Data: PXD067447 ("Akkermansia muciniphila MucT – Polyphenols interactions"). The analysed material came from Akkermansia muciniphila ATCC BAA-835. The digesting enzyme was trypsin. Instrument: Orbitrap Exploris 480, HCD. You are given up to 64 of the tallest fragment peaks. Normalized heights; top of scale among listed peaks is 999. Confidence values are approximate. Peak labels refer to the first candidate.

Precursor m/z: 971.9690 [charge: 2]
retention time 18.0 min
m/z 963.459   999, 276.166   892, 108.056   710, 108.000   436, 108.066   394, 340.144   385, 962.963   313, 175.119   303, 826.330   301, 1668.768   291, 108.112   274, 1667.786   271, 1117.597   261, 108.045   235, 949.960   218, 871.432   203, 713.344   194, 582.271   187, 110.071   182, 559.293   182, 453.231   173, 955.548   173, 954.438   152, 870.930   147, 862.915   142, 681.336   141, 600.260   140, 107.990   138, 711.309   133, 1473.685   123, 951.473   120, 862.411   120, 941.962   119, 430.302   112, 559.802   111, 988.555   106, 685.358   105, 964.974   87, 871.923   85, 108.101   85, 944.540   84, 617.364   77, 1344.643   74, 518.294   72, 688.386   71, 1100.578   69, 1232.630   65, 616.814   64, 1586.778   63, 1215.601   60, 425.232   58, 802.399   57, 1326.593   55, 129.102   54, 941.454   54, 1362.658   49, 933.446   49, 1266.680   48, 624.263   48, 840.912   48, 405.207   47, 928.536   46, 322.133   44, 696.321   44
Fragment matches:
110.071  Imm-H
175.119  y1
276.166  y2
322.133  b3-H2O
340.144  b3
405.207  y3
425.232  a4
453.231  b4
518.294  y4
582.271  b5
616.814  y10(2+)
617.364  y5
681.336  y11(2+)
711.309  b6
802.399  y13(2+)
826.330  b7
862.411  y14-NH3(2+)
862.915  y14-NH3(2+) isotope
870.930  y14(2+)
871.432  y14(2+) isotope
962.963  parent-H2O(2+)
963.459  parent-NH3(2+)
988.555  y8
1100.578  y9-NH3
1117.597  y9
1215.601  y10-NH3
1232.630  y10
1326.593  b11
1344.643  y11-NH3
1473.685  y12-NH3
1586.778  y13-NH3
1667.786  b14
Leading candidate: MAHLEEDENTRVLETR
Match confidence: 99%
Theoretical neutral mass: 1941.9214 Da
Error: +1.0 ppm
Taxon: Akkermansia muciniphila